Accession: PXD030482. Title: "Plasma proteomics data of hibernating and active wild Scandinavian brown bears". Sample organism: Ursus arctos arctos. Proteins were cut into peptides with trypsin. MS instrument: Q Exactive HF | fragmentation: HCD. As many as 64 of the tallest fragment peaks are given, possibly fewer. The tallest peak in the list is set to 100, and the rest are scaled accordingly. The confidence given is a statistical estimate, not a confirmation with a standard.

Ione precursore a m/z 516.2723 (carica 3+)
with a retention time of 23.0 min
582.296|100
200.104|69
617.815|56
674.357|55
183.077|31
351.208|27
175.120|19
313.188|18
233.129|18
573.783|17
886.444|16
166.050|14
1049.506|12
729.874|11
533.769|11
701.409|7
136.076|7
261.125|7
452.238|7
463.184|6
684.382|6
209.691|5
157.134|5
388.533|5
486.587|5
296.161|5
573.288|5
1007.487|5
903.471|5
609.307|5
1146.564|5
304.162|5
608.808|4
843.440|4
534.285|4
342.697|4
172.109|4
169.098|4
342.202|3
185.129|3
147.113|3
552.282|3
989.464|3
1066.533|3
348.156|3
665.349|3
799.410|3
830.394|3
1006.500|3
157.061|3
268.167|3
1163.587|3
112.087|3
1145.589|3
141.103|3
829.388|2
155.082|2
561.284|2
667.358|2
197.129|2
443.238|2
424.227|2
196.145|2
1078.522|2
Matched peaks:
m/z 175.12: y(1) +R
m/z 304.16: y(2) +E
m/z 701.41: y(5) +QLR
m/z 351.21: y(5)(2+)
m/z 903.47: y(7) +SD
m/z 452.24: y(7)(2+)
m/z 1066.53: y(8) +Y
m/z 533.77: y(8)(2+)
m/z 1163.59: y(9) +P
m/z 582.30: y(9)(2+)
m/z 617.82: y(10)(2+) +A
m/z 674.36: y(11)(2+) +L
m/z 200.10: b(2) +AQ
m/z 313.19: b(3) +L
m/z 443.24: y(3)-NH3
m/z 684.38: y(5)-NH3
m/z 342.20: y(5)-H2O(2+)
m/z 342.70: y(5)-NH3(2+)
m/z 799.41: y(6)-NH3
m/z 886.44: y(7)-NH3
m/z 1049.51: y(8)-NH3
m/z 1146.56: y(9)-NH3
m/z 573.29: y(9)-H2O(2+)
m/z 573.78: y(9)-NH3(2+)
m/z 608.81: y(10)-H2O(2+)
m/z 609.31: y(10)-NH3(2+)
m/z 665.35: y(11)-H2O(2+)
m/z 729.87: y(12)-NH3(2+)
m/z 183.08: b(2)-NH3
m/z 296.16: b(3)-NH3
m/z 172.11: a(2)
m/z 141.10: internal-AP-CO
m/z 157.13: internal-LA-CO
m/z 169.10: internal-AP
m/z 185.13: internal-LA
m/z 233.13: internal-PY-CO
m/z 261.13: internal-PY
m/z 348.16: internal-PYS
m/z 463.18: internal-PYSD
m/z 112.09: Imm-R-NH3
m/z 136.08: Imm-Y
Candidates:
1. AQLAPYSDQLRER [near certain]
Monoisotopic mass: 1545.7900 Da
Intensity explained: 87%
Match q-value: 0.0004
Protein: Apolipoprotein A-I (APOA1, A0A452S0P0)
Location: 184-196
Residues the ladder does not order: A1-Q2, S7-D8, Q9-R11